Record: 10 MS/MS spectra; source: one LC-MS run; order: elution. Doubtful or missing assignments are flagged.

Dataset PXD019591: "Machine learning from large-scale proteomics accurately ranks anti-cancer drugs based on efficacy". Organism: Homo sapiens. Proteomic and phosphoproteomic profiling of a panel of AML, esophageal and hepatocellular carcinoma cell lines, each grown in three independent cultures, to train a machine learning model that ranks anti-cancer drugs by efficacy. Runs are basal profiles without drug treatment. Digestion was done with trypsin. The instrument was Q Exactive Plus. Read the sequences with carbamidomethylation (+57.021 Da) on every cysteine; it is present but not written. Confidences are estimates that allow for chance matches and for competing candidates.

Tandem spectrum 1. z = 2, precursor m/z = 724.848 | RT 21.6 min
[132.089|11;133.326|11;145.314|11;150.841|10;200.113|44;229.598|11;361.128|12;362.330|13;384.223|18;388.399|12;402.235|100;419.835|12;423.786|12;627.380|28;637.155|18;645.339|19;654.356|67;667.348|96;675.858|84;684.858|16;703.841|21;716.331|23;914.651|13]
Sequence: unknown

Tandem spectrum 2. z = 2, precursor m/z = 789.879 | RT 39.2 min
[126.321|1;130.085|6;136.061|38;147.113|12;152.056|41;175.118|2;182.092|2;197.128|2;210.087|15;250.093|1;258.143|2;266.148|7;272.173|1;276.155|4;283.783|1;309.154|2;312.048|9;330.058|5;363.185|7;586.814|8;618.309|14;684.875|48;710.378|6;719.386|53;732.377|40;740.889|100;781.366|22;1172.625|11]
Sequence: not identified

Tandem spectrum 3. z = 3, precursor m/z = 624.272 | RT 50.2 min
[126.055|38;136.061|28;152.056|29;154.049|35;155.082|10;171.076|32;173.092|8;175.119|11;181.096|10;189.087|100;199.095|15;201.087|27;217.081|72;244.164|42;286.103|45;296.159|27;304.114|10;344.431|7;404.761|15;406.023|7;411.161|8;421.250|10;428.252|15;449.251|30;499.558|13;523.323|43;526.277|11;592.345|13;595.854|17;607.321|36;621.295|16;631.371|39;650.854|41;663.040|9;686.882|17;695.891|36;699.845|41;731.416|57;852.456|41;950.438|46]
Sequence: SESAPTLHPYS[Phospho]PLS[Phospho]PK
Estimated confidence: 80%
Other candidates: SESAPTLHPY[Phospho]SPLS[Phospho]PK (prob. 5%)
Localization is not certain.
Fragment assignments, assuming the first: 189.087 -> a2, 217.081 -> b2, 244.164 -> y2, 286.103 -> b3-H2O, 304.114 -> b3, 411.161 -> y3, 449.251 -> int(PTLH), 523.323 -> y5-H3PO4, 621.295 -> y5, 699.845 -> y12-H3PO4 2+, 950.438 -> y8-H3PO4

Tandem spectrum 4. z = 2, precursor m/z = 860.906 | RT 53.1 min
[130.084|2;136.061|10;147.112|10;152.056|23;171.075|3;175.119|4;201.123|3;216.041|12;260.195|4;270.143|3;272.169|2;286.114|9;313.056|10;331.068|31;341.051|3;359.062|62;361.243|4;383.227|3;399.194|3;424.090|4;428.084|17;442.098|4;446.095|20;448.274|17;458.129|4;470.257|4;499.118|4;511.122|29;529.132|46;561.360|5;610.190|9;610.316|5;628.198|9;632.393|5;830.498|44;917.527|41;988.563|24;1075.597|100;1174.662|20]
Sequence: DY[Phospho]STVSASPTALSTLK
Estimated confidence: 99%
Chemical formula: C71H118N17O30P
Theoretical neutral mass: 1719.7968 Da
Matched intensity: 80%
Backbone bonds with an ion: 13 of 15
Fragment assignments: 130.084 -> y1-NH3, 147.112 -> y1, 201.123 -> int(TV), 216.041 -> immonium Y(ph), 260.195 -> y2, 270.143 -> int(PTA), 331.068 -> a2, 341.051 -> b2-H2O, 359.062 -> b2, 361.243 -> y3, 383.227 -> int(PTAL), 428.084 -> b3-H2O, 446.095 -> b3, 448.274 -> y4, 470.257 -> int(PTALS), 529.132 -> b4-H2O, 561.360 -> y5, 628.198 -> b5-H2O, 632.393 -> y6, 830.498 -> y8, 917.527 -> y9, 988.563 -> y10, 1075.597 -> y11, 1174.662 -> y12

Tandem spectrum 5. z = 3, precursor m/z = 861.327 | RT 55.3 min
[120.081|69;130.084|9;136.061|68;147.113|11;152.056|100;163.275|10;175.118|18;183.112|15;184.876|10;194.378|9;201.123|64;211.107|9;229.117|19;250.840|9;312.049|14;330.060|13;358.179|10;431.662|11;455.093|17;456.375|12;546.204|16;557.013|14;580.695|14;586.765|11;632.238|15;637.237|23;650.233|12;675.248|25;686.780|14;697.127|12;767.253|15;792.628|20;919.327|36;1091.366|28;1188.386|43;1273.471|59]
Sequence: EVFSSCSSEVVLS[Phospho]GDDEEY[Phospho]QR
Estimated confidence: 90%
Chemical formula: C100H154N26O48P2S
Theoretical neutral mass: 2580.9605 Da
Matched intensity: 47%
Backbone bonds with an ion: 6 of 20
Fragment assignments: 120.081 -> immonium F, 175.118 -> y1, 201.123 -> a2, 211.107 -> b2-H2O, 229.117 -> b2, 358.179 -> b3-H2O, 546.204 -> y3, 580.695 -> y9-H3PO4 2+, 637.237 -> y10-H3PO4 2+, 675.248 -> y4, 686.780 -> y11-H3PO4 2+, 919.327 -> y6, 1091.366 -> y8, 1273.471 -> y10-H3PO4

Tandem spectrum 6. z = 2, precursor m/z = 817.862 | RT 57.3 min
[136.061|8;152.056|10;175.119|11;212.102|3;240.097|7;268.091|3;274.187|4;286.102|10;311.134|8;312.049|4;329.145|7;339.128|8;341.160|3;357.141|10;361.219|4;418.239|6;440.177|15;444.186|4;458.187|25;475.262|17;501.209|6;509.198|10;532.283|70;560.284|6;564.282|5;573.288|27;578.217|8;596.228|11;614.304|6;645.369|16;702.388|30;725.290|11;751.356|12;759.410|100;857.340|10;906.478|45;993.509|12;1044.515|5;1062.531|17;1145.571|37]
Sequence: QSSATS[Phospho]SFGGLGGGSVR
Estimated confidence: 95%
Chemical formula: C63H104N21O28P
Theoretical neutral mass: 1633.7097 Da
Matched intensity: 61%
Backbone bonds with an ion: 11 of 16
Fragment assignments: 175.119 -> y1, 274.187 -> y2, 286.102 -> b3-NH3, 357.141 -> b4-NH3, 361.219 -> y3, 418.239 -> y4, 458.187 -> b5-NH3, 475.262 -> y5, 532.283 -> y6, 645.369 -> y7, 702.388 -> y8, 759.410 -> y9, 906.478 -> y10, 993.509 -> y11, 1062.531 -> y12-H3PO4

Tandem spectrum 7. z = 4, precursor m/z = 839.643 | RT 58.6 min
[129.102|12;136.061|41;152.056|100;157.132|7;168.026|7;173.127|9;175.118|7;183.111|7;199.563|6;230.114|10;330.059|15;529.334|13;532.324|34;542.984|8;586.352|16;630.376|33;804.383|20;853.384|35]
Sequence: KTVSLTPS[Phospho]PTTQVETPDLVDHDNTS[Phospho]PLFR
Estimated confidence: 30%
Other candidates: KTVSLTPSPTTQVET[Phospho]PDLVDHDNTS[Phospho]PLFR (prob. 10%)
Localization is not certain.
Fragment assignments, assuming the first: 175.118 -> y1, 529.334 -> b5, 532.324 -> y4, 630.376 -> b6, 853.384 -> y14 2+

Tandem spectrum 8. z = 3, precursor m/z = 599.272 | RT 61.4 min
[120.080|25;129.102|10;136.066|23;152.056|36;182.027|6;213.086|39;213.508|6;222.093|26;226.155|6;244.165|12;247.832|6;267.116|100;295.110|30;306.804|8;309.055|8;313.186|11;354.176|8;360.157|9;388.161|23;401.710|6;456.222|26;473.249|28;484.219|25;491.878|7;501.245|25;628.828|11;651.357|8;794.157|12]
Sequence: none found

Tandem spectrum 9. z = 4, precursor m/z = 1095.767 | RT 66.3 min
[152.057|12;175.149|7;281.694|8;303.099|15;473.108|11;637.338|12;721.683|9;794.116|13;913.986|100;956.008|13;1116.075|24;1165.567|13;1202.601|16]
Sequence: [Acetyl]-MELDLSPPHLSSSPEDLCPAPGT[Phospho]PPGTPRPPDTPLPEEVK
Estimated confidence: 20%
Other candidates: [Acetyl]-MELDLS[Phospho]PPHLSSSPEDLCPAPGTPPGTPRPPDTPLPEEVK (prob. 15%); [Acetyl]-MELDLSPPHLSSS[Phospho]PEDLCPAPGTPPGTPRPPDTPLPEEVK (prob. 15%)
Localization is not certain.
Fragment assignments, assuming the first: 303.099 -> b2, 913.986 -> y17 2+, 1165.567 -> y22 2+

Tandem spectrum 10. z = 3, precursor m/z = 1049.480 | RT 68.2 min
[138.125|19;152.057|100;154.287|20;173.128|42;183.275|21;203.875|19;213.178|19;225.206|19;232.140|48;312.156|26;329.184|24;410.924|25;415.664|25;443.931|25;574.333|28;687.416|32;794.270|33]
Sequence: TVQPVAMGPDGLPVDASS[Phospho]VS[Phospho]NNYIQTLGR
Estimated confidence: 20%
Other candidates: TVQPVAMGPDGLPVDAS[Phospho]SVS[Phospho]NNYIQTLGR (prob. 15%); TVQPVAMGPDGLPVDASSVS[Phospho]NNY[Phospho]IQTLGR (prob. 10%); TVQPVAMGPDGLPVDAS[Phospho]S[Phospho]VSNNYIQTLGR (prob. 5%)
Localization is not certain.
Fragment assignments, assuming the first: 173.128 -> a2, 232.140 -> y2, 312.156 -> b3-NH3, 329.184 -> b3, 574.333 -> y5, 687.416 -> y6